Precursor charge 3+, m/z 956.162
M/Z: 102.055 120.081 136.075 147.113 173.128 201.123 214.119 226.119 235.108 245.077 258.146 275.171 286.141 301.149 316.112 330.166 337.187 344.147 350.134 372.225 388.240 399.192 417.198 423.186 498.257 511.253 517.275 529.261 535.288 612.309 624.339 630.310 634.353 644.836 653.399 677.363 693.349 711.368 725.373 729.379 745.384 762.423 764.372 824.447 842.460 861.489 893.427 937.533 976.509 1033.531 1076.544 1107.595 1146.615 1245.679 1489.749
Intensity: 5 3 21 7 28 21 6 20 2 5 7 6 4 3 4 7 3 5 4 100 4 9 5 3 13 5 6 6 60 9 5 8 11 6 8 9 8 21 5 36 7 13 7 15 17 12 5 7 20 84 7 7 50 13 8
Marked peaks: y1 147.113; y2 275.171; y3 372.225; y4 535.288; y5 634.353; y6 762.423; y7 861.489; y8 976.509; y9 1033.531; y9 2+ 517.275; y10 1146.615; y11 1245.679; y13 1489.749; y13 2+ 745.384; b2 201.123; b3 330.166; b4 417.198; b6 630.310; b7 729.379; b8 842.460; y2-NH3 258.146; b4-H2O 399.192; b5-H2O 498.257; b7-H2O 711.368; b8-H2O 824.447; b9-H2O 937.533; a2 173.128; internal-VN 214.119; internal-PQ 226.119; internal-YA 235.108; internal-DE 245.077; internal-LGD 286.141; internal-SVN 301.149; internal-ADE 316.112; internal-DEV 344.147; internal-YAD 350.134; internal-STYA 423.186; E immonium 102.055; Y immonium 136.075
Best hit: TVESVNVIISTYADEVLGDVQVYPQK [99%]
PTMs: none
Elemental formula: C128H204N30O44
Explained intensity: 87%
Neutral mass: 2865.464 Da
Order taken from the database: T1-V2, V5-N6, I9-A13, D14-E15

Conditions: Enzyme: trypsin.